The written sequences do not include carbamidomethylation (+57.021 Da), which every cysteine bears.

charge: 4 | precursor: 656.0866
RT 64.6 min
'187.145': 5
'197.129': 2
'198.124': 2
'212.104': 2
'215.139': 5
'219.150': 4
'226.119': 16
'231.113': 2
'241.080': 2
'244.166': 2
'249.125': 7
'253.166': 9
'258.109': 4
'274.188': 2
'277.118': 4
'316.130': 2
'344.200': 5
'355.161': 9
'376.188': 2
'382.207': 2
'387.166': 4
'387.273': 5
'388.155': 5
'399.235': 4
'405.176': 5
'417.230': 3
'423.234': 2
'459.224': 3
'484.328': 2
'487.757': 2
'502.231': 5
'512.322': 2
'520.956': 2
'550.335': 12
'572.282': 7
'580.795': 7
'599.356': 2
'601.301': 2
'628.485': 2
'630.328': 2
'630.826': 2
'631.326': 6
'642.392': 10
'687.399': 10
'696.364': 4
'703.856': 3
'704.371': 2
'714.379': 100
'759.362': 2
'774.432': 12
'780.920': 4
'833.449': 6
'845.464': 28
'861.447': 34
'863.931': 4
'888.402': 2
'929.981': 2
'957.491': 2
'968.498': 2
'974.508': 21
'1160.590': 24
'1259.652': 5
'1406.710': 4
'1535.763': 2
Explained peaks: int PQ-CO = 198.124, int PQ = 226.119, int EF-CO = 249.125, b2-NH3 = 253.166, int QE = 258.109, y2 = 274.188, int EF = 277.118, int WE = 316.130, y5^2+ = 344.200, int PQE = 355.161, int EFV = 376.188, b3-NH3 = 382.207, int WEA = 387.166, y3 = 387.273, b3 = 399.235, int QEF = 405.176, y7^2+ = 423.234, a4 = 484.328, y8^2+ = 487.757, int FPQE = 502.231, b4 = 512.322, y4 = 550.335, y9-NH3^2+ = 572.282, y9^2+ = 580.795, b5 = 599.356, int PQEFV = 601.301, y10^2+ = 630.328, y10^2+ M+1 = 630.826, y5 = 687.399, b6-H2O = 696.364, y11^2+ = 703.856, b6 = 714.379, y6 = 774.432, a7 = 833.449, y7 = 845.464, b7 = 861.447, y8-NH3 = 957.491, y8 = 974.508, y9 = 1160.590, y10 = 1259.652, y11 = 1406.710, y12 = 1535.763
Peptide candidates:
- LRELSDFPQEFVWEASHYLVR (99%)
Modifications: none; Molecular formula: C122H177N31O34; Theoretical neutral mass: 2620.3074 Da; Intensity explained: 84%; Backbone bonds with an ion: 16 of 20; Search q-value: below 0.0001; Protein: DNA-directed RNA polymerase, mitochondrial (POLRMT, O00411); Position in protein: 1014-1034; Measured neutral mass: 2620.317 Da

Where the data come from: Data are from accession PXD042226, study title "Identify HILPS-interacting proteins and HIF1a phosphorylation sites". organism=Homo sapiens. Conditions of this sample: material: in vitro kinase reaction (recombinant GST-HIF1a); treatment: kinase: PLK1 T210D (active). The digestion used trypsin. Instrument used: Q Exactive. Fragmentation used: HCD.